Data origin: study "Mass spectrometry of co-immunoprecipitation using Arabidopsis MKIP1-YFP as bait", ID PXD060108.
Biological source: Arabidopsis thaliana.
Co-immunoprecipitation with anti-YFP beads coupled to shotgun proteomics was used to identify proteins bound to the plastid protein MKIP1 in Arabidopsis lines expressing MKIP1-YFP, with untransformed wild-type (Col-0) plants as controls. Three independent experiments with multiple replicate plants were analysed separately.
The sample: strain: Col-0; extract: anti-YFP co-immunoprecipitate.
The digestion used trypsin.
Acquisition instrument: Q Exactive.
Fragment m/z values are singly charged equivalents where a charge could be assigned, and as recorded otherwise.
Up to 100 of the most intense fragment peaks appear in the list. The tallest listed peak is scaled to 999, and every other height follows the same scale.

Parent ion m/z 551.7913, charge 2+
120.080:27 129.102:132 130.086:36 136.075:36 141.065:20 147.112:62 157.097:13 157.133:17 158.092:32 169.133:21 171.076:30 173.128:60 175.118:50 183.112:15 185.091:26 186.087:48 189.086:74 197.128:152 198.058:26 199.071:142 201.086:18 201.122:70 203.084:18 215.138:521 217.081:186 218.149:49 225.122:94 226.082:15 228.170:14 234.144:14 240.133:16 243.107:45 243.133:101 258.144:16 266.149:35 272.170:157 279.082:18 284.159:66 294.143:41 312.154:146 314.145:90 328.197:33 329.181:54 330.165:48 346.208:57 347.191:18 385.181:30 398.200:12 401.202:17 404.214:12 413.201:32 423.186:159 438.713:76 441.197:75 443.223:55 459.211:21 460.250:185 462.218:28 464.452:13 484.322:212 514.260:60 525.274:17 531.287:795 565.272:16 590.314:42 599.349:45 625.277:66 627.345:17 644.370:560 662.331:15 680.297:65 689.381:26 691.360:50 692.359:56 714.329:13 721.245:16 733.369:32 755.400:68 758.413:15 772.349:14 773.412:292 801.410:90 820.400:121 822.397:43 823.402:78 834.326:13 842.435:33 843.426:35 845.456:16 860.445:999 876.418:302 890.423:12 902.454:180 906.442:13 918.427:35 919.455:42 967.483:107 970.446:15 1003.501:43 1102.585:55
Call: ELSEIANQAK
ID confidence: confident
Next best: none found
Theoretical neutral mass: 1101.5666 Da; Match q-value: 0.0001; Observed mass: 1101.568 Da
Assignments:
129.102 y(1)-H2O
130.086 y(1)-NH3
147.112 y(1)
158.092 int AN-CO
186.087 int AN
189.086 int SE-CO
199.071 int SE-H2O
201.122 y(2)-NH3
215.138 a(2)
217.081 int SE
218.149 y(2)
225.122 b(2)-H2O
243.107 int NQ
243.133 b(2)
266.149 y(5)^2
312.154 b(3)-H2O
314.145 int ANQ
328.197 y(3)-H2O
329.181 y(3)-NH3
330.165 b(3)
346.208 y(3)
385.181 int ANQA
401.202 int SEIA
441.197 b(4)-H2O
443.223 y(4)-NH3
459.211 b(4)
460.250 y(4)
514.260 y(5)-NH3
531.287 y(5)
627.345 y(6)-NH3
644.370 y(6)
755.400 y(7)-H2O
773.412 y(7)
842.435 y(8)-H2O
843.426 y(8)-NH3
860.445 y(8)